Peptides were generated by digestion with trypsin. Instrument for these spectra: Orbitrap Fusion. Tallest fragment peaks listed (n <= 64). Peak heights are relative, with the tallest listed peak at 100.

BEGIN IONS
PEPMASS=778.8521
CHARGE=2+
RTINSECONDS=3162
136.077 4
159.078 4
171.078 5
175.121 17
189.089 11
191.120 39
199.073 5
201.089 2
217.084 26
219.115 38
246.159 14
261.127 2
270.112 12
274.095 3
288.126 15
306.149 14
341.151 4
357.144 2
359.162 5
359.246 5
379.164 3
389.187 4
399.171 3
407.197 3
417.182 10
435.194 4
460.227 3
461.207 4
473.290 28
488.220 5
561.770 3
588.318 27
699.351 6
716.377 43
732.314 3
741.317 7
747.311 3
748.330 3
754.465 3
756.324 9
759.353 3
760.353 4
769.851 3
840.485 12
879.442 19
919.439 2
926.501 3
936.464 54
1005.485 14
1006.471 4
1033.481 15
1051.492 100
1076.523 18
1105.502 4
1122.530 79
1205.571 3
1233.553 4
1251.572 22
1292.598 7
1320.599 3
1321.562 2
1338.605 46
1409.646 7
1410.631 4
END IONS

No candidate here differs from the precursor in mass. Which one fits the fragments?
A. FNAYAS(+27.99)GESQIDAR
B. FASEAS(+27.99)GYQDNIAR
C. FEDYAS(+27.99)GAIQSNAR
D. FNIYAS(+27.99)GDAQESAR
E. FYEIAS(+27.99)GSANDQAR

Choice B, FASEAS(+27.99)GYQDNIAR. b and y ions that find a matching peak: 3 for A, 17 for B, 3 for C, 3 for D and 3 for E.

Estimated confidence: probable, 90%
Fragment ions: 175.121 = y1, 246.159 = y2, 359.246 = y3, 473.290 = y4, 588.318 = y5, 716.377 = y6, 879.442 = y7, 936.464 = y8, 1051.492 = y9, 1122.530 = y10, 561.770 = y10^2, 1251.572 = y11, 1338.605 = y12, 1409.646 = y13, 219.115 = b2, 306.149 = b3, 435.194 = b4, 699.351 = y6-NH3, 919.439 = y8-NH3, 460.227 = y8-NH3^2, 1033.481 = y9-H2O, 1105.502 = y10-NH3, 1233.553 = y11-H2O, 1320.599 = y12-H2O, 417.182 = b4-H2O, 488.220 = b5-H2O, 191.120 = a2, 407.197 = a4, 769.851 = p-H2O^2, 159.078 = int AS, 189.089 = int SE-CO, 199.073 = int SE-H2O, 201.089 = int EA, 217.084 = int SE, 359.162 = int ASEA, 136.077 = Imm-Y